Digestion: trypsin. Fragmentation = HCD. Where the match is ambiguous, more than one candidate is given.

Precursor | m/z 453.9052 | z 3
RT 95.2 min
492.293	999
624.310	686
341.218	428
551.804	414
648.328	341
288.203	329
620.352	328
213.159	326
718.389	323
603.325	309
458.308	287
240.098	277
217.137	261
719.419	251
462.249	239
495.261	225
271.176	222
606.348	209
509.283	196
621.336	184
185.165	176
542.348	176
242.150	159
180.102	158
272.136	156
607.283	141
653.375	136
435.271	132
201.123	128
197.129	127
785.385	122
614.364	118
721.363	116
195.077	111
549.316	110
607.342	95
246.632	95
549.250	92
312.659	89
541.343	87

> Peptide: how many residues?
Residues: 11.

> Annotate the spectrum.
288.203 y2 | 435.271 y3 | 492.293 y4 | 621.336 y5 | 718.389 y6 | 495.261 y8^2 | 551.804 y9^2 | 271.176 y2-NH3 | 603.325 y5-H2O | 240.098 b2-H2O | 509.283 b4-H2O | 624.310 b5-H2O | 312.659 b5-H2O^2 | 721.363 b6-H2O | 242.150 internal QL | 272.136 internal RD

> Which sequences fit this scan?
EQLRDPEGFLR, secure

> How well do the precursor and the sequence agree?
From the calculated m/z, 453.9054, an error of -0.4 ppm follows.

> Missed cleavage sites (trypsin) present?
Missed sites: 1, after R4.

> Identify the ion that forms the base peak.
The ion y4 gives the peak at m/z 492.293; it corresponds to the last 4 residues (GFLR), charge 1+.

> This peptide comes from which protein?
Membrane protein, putative (CT2004, Q8KAZ4), residues 101 to 111.